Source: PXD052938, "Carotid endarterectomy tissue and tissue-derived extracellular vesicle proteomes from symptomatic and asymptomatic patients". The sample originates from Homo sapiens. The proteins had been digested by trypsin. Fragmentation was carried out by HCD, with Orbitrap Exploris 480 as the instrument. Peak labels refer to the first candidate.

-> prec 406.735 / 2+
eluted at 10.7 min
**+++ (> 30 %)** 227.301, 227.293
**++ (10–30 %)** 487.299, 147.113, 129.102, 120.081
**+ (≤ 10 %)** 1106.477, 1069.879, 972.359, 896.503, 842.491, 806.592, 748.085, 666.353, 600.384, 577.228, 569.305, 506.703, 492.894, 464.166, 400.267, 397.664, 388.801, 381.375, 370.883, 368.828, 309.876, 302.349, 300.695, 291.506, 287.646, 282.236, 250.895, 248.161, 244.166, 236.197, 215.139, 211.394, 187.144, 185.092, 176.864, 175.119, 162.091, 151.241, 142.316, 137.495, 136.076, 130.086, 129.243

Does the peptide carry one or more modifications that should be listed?
Yes, it carries cyclisation to pyroglutamate on the N-terminus.

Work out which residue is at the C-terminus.
K = lysine.

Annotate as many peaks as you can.
147.113,y1
244.166,y2
400.267,y3
487.299,y4
600.384,y5
300.695,y5^2+
569.305,b5
666.353,b6
129.102,y1-H2O
130.086,y1-NH3
185.092,a2

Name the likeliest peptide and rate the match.
[Gln->pyro-Glu]-QTISRPK
Certainty: 99%
Competing matches: none in contention

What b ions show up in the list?
b5 and b6.

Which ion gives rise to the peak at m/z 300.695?
m/z 300.695 corresponds to y5^2+, i.e. the last 5 residues (ISRPK), charge 2+.

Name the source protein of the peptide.
Immunoglobulin heavy constant mu (IGHM, P01871), residues 316 to 322; number of other genes with the same peptide: 1.